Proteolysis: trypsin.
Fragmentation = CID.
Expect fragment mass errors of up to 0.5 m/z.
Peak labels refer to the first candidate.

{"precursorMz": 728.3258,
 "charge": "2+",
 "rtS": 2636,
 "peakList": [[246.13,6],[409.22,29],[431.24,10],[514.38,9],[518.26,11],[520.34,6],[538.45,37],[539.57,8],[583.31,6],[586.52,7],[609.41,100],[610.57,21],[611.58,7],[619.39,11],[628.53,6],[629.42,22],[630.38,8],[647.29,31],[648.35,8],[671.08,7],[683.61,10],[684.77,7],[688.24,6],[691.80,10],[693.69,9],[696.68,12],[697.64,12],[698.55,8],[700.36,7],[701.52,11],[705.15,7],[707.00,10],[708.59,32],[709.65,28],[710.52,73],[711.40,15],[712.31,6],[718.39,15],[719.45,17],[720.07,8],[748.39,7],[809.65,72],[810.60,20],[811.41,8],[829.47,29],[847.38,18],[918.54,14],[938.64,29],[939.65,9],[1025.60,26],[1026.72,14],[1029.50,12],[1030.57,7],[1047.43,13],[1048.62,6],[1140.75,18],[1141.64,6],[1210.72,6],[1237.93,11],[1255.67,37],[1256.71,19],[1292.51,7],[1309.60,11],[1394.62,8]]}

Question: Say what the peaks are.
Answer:
246.13	y2 +VK
409.22	y3 +Y
538.45	y4 +E
609.41	y5 +A
708.59	y6 +V
809.65	y7 +T
938.64	y8 +E
1025.60	y9 +S
1140.75	y10 +D
1255.67	y11 +D
628.53	y11++
431.24	b4
518.26	b5 +S
647.29	b6 +E
748.39	b7 +T
847.38	b8 +V
918.54	b9 +A
1047.43	b10 +E
1210.72	b11 +Y
1309.60	b12 +V
520.34	y4-H2O
629.42	b6-H2O
829.47	b8-H2O
1029.50	b10-H2O
619.39	y11-H2O++ or a6
719.45	precursor-H2O++
539.57	y4 isotope
610.57	y5 isotope
630.38	b6-H2O isotope
648.35	b6 isotope
810.60	y7 isotope
939.65	y8 isotope
1026.72	y9 isotope
1030.57	b10-H2O isotope
1048.62	b10 isotope
1141.64	y10 isotope
1256.71	y11 isotope

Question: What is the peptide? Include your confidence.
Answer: AEDDSETVAEYVK [very strong, 99%]

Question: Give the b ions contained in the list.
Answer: b4, b5, b6, b7, b8, b9, b10, b11 and b12.